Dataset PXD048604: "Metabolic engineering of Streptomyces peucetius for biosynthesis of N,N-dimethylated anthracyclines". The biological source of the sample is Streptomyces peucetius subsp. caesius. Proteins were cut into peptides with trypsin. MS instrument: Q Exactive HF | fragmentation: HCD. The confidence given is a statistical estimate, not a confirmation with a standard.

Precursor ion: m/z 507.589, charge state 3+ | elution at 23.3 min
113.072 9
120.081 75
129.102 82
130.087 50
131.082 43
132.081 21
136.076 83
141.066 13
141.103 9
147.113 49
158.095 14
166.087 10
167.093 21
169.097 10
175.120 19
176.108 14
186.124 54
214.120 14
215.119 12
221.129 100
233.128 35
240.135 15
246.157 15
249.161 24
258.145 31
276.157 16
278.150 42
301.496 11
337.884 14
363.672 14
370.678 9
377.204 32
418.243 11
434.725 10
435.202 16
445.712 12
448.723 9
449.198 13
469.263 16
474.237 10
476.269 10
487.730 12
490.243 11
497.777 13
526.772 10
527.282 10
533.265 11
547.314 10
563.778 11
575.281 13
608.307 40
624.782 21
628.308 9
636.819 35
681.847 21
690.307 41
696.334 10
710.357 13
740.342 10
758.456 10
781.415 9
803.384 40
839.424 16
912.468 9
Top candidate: (+57.02)-TFYDRPHAVTEK
Chance of being right: 0.70
Peak identities:
147.113	y1+
276.157	y2+
377.204	y3+
476.269	y4+
547.314	y5+
781.415	y7+
469.263	y8++
526.772	y9++
608.307	y10++
681.847	y11++
740.342	b5+
370.678	b5++
487.730	b7++
129.102	y1-H2O+
130.087	y1-NH3+
258.145	y2-H2O+
563.778	b9-H2O++
131.082	a1+
278.150	a2+
435.202	int YDR
120.081	imm. F
136.076	imm. Y